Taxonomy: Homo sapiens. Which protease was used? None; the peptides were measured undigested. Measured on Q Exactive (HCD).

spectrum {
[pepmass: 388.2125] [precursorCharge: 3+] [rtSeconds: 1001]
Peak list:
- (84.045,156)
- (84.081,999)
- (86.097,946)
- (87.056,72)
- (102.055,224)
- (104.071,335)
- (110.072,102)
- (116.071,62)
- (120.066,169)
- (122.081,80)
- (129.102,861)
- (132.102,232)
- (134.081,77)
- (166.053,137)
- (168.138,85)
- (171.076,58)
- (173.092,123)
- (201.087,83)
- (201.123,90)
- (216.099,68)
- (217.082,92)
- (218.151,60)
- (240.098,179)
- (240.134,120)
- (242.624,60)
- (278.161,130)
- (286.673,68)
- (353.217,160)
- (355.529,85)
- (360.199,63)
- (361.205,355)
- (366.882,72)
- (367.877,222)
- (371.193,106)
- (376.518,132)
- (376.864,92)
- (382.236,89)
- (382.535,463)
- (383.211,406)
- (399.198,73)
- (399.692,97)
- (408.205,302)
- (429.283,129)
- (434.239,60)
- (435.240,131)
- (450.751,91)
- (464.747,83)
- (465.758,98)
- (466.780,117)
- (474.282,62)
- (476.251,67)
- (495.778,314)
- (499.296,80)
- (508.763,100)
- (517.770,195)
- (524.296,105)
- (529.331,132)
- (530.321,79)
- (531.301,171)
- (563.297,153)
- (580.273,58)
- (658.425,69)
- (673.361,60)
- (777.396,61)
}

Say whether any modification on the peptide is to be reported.
Yes. The peptide carries the following: oxidation on M9.

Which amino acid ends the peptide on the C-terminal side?
Residue: methionine (M).

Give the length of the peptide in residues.
Its length is 9 residues.

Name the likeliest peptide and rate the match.
KEKDVQRLM(+15.99), 99%

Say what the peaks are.
Imm-E-H2O at 84.05, Imm-K-NH3 at 84.08, Imm-L/I at 86.10, Imm-E at 102.06, y1+ at 166.05, b2-H2O+ at 240.13, b4-NH3++ at 242.62, parent-CH4SO+++ at 366.88, parent-NH3+++ at 382.54, b7-NH3++ at 434.24, y3+ at 435.24, b8++ at 499.30, y8-H2O++ at 508.76, y8++ at 517.77, y4+ at 563.30, y6+ at 777.40

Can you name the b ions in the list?
b8.

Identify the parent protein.
Serine/threonine-protein kinase 17A (STK17A, Q9UEE5), residues 159 to 167.

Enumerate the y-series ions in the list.
y1, y3, y4, y6 and y8.